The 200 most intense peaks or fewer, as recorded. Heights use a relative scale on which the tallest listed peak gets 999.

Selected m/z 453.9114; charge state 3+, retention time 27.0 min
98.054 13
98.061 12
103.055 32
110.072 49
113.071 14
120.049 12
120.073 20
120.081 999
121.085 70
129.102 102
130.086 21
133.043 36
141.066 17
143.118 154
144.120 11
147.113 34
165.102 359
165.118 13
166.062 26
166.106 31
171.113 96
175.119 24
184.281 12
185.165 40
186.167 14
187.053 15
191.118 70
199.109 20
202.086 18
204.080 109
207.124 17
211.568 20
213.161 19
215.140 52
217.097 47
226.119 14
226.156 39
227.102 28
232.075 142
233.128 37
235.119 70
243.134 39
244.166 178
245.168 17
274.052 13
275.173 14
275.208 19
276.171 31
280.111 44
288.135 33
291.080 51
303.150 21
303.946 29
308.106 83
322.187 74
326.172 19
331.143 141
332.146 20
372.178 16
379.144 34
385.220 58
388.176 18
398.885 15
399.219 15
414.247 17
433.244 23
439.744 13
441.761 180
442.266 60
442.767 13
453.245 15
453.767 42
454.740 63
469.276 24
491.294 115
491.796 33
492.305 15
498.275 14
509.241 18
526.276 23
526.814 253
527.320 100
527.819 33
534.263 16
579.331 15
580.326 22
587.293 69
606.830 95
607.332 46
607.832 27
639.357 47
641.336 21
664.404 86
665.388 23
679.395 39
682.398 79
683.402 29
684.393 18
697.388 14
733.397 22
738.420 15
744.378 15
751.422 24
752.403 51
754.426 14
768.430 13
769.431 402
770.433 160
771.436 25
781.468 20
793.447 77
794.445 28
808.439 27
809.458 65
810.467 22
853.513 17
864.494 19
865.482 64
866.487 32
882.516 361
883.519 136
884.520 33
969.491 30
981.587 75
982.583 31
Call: FC(+57.02)AVISGRPQPK [almost certain]
Modified residues: carbamidomethylation on C2
Molecular formula: C60H98N18O16S
Intensity explained: 68%
Bond coverage: 9 of 11
Protein match: Titin (Ttn, A2ASS6)
Residues whose order the peaks leave open: G7-R8, P9-Q10
Interpreted peaks: immonium F 120.081, y7 769.431, y8 882.516, y10(2+) 526.814, y8(2+) 441.761, y2 244.166, y7 iso1 770.433, int(AV-CO) 143.118, int(C(+57.02)A) 232.075, int(C(+57.02)AV) 331.143, y8 iso1 883.519, y9(2+) 491.294, int(C(+57.02)A-CO) 204.080, y1-H2O 129.102, y10(2+) iso1 527.320, int(AV) 171.113, y11(2+) 606.830, b2 308.106, y6 682.398, y9 981.587, immonium F iso1 121.085, y8-NH3 865.482, y8(2+) iso1 442.266, y7(2+) 385.220, y7-NH3 752.403, y11(2+) iso1 607.332, a2 280.111, int(VI-CO) 185.165, y2-H2O 226.156, immonium C(cam) 133.043, y1 147.113, b3 379.144, y9(2+) iso1 491.796, y10(2+) iso2 527.819, y8 iso2 884.520, y8-NH3 iso1 866.487, y9 iso1 982.583, y6 iso1 683.402, y11(2+) iso2 607.832, y7 iso2 771.436, y4 469.276, y7-H2O 751.422, y8-NH3(2+) 433.244, y1-NH3 130.086, int(C(+57.02)AV) iso1 332.146, int(VI) 213.161, y2 iso1 245.168, int(ISGR) 414.247, int(PQ) 226.119, int(VI-CO) iso1 186.167, y8(2+) iso2 442.767, int(AV-CO) iso1 144.120

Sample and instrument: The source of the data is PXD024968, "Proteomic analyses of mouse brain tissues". The sample is from Mus musculus. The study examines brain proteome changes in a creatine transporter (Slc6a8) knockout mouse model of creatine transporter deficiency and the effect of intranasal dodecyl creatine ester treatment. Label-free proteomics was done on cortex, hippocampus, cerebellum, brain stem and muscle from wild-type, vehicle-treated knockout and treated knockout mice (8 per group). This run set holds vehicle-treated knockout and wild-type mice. Cleaved with trypsin. Which instrument and fragmentation? Q Exactive HF and HCD.